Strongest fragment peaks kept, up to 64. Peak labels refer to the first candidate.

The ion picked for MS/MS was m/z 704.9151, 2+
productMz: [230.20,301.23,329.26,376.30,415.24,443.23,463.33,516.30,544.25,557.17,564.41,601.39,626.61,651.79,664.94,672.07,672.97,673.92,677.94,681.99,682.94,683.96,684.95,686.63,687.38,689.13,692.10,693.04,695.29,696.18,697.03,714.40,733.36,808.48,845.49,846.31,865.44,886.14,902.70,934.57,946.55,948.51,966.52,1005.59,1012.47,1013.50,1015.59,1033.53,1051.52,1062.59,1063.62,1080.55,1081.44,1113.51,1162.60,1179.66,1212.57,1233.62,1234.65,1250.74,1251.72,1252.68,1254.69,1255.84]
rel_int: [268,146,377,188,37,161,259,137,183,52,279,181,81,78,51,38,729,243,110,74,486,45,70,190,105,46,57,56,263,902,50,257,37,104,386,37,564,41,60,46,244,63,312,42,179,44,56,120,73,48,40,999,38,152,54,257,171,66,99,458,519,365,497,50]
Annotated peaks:
376.30	y1 +K[+229.1629]
463.33	y2 +S
564.41	y3 +T
695.29	y4 +M
808.48	y5 +L
865.44	y6 +G
966.52	y7 +T
1080.55	y8 +N
329.26	b1 +[+229.1629]-V
443.23	b2 +N
544.25	b3 +T
601.39	b4 +G
714.40	b5 +L
845.49	b6 +M
946.55	b7 +T
1033.53	b8 +S
948.51	y7-H2O
1062.59	y8-H2O
1015.59	b8-H2O
301.23	a1
415.24	a2
516.30	a3
1005.59	a8
696.18	parent-H2O^2
846.31	b6 iso1
1081.44	y8 iso1
Proposed peptide: [+229.1629]-VNTGLMTSK[+229.1629], 99%
Mods: a TMT 6/10/11-plex tag on the N-terminus and a TMT 6/10/11-plex tag on K9
Monoisotopic mass: 1407.8161 Da
Error: -0.3 ppm
Share of listed intensity explained: 51%
Backbone bonds with an ion: 8 of 8
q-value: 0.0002

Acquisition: Species: Homo sapiens. Proteolytic enzyme: trypsin. Spectra were acquired by CID fragmentation; the instrument was Orbitrap Fusion Lumos. The fragment scans are low resolution (about ±0.5 m/z).